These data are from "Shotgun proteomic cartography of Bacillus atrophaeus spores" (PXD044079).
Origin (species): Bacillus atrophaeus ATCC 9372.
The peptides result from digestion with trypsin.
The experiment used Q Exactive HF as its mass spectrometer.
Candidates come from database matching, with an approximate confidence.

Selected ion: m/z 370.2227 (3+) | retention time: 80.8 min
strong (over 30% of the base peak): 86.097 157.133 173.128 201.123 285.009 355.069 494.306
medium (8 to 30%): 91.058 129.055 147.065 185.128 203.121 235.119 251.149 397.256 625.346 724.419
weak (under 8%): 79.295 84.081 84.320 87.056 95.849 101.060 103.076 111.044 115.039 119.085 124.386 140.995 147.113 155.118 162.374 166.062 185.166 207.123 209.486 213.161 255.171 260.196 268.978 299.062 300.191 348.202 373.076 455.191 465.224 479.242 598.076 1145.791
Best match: ALSLVMPHLK (0.99)
Molecular formula: C51H89N13O12S
Calculated monoisotopic mass: 1107.6474 Da
Mass error: -1.0 ppm
Bond coverage: 7 of 9
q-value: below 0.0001
Observed mass: 1107.646 Da
Residues the ladder does not order: A1-L2, S3-L4
Explained peaks:
mz,ion
84.081,immonium K-NH3
86.097,immonium L/I
147.113,y1
157.133,a2
185.128,b2
260.196,y2
300.191,int SLV
348.202,int PHL
397.256,y3
465.224,int VMPH
479.242,int MPHL
494.306,y4
625.346,y5
724.419,y6